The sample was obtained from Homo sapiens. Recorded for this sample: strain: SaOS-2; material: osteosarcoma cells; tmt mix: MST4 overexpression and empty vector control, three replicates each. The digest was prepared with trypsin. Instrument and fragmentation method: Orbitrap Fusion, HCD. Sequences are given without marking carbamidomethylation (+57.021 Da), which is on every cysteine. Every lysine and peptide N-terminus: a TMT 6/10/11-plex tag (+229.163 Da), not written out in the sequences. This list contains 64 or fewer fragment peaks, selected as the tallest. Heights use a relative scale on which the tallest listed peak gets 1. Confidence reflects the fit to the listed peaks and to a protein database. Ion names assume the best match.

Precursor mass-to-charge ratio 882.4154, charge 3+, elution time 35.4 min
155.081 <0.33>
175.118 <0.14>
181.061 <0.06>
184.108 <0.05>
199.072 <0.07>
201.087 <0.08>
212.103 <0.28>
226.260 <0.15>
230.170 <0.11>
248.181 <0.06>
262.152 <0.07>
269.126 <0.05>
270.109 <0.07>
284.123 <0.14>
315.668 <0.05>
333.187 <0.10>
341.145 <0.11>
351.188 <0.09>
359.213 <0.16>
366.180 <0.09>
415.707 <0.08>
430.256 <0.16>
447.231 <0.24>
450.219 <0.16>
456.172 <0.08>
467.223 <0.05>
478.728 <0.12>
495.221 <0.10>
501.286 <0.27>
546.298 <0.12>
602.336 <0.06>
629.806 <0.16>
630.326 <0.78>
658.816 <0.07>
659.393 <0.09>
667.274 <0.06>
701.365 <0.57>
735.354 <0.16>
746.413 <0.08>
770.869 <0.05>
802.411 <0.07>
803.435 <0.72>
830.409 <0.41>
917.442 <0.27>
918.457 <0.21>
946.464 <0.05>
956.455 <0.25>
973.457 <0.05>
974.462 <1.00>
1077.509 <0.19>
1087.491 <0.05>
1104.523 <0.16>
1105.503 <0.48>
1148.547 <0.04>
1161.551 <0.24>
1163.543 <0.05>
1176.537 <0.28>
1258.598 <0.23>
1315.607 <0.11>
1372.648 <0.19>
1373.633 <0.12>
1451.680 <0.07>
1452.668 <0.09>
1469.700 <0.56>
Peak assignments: y1 175.118 | y2 262.152 | y3 333.187 | y4 447.231 | y5 546.298 | y6 659.393 | y7 746.413 | y8 803.435 | y9 918.457 | y11 1104.523 | y12 1161.551 | y13 1258.598 | y13²⁺ 629.806 | y14 1315.607 | y15 1372.648 | y16 1469.700 | y16²⁺ 735.354 | y17²⁺ 770.869 | b1 359.213 | b2 430.256 | b3 501.286 | b4 630.326 | b5 701.365 | b6 830.409 | b7 917.442 | b8 974.462 | b9 1105.503 | b10 1176.537 | y16-H2O 1451.680 | y16-NH3 1452.668 | b8-H2O 956.455 | b9-H2O 1087.491 | a4 602.336 | a6 802.411 | a8 946.464 | a9 1077.509 | a10 1148.547 | int. PG 155.081 | int. AE 201.087 | int. PGG 212.103 | int. GGPG 269.126 | int. PGE 284.123 | int. GPGE 341.145 | int. PGGPG 366.180 | int. PGEGD 456.172 | int. PGGPGE 495.221 | intact tag 230.170
Peptide candidates:
1. EAAEAESGMAPGGPGEGDGSLVNASR: 0.99
Formula: C104[13C]4H174N31[15N]O43S | Precursor mass error: +0.2 ppm | Share of listed intensity explained: 88% | Bonds covered: 24 of 25 | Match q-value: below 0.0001 | From protein: Isoform 2 of ATP-dependent RNA helicase DHX30 (DHX30, Q7L2E3-2) | Stretches of unproven order: E16-G17